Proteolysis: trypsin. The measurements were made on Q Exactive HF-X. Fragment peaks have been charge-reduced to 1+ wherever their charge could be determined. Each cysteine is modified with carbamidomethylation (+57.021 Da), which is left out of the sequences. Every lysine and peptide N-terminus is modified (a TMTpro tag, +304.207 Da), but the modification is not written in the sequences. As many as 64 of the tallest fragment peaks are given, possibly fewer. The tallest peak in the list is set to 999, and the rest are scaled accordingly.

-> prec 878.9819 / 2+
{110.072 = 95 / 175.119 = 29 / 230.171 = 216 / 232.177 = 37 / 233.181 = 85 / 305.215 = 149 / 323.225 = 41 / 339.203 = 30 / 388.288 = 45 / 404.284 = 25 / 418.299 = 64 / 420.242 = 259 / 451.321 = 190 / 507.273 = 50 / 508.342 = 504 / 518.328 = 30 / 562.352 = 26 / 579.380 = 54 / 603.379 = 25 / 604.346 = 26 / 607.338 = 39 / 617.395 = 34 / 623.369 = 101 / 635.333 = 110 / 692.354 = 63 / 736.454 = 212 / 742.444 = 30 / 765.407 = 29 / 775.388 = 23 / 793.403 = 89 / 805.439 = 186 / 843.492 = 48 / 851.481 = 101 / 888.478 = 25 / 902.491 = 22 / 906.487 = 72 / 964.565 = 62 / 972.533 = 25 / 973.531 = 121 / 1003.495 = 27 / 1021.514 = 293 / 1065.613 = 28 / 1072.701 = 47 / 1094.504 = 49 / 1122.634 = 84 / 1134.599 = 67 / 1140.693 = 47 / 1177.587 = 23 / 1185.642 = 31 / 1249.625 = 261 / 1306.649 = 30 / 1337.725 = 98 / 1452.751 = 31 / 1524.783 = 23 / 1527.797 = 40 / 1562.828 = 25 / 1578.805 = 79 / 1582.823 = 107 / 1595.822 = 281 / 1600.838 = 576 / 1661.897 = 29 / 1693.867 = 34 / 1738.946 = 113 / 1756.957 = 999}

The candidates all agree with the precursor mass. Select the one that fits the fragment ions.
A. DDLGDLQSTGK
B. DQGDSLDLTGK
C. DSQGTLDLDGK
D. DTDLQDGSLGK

The answer is C. Matched b and y ions stand at 6 for A, 6 for B, 19 for C and 6 for D.

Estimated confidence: 99%
Explained peaks: 1756.957 is parent+, 508.342 is y2+, 1021.514 is b7+, 1249.625 is b9+, 420.242 is b1+, 736.454 is y4+, 451.321 is y1+, 305.215 is cleaved tag, 635.333 is b3+, 623.369 is y3+, 851.481 is y5+, 1337.725 is y10+, 793.403 is b5+, 1122.634 is y8+, 906.487 is b6+, 1134.599 is b8+, 692.354 is b4+, 964.565 is y6+, 507.273 is b2+, 607.338 is a3+, 1306.649 is b10+, 765.407 is a5+, 1065.613 is y7+, 1003.495 is b7-H2O+, 888.478 is b6-H2O+, 775.388 is b5-H2O+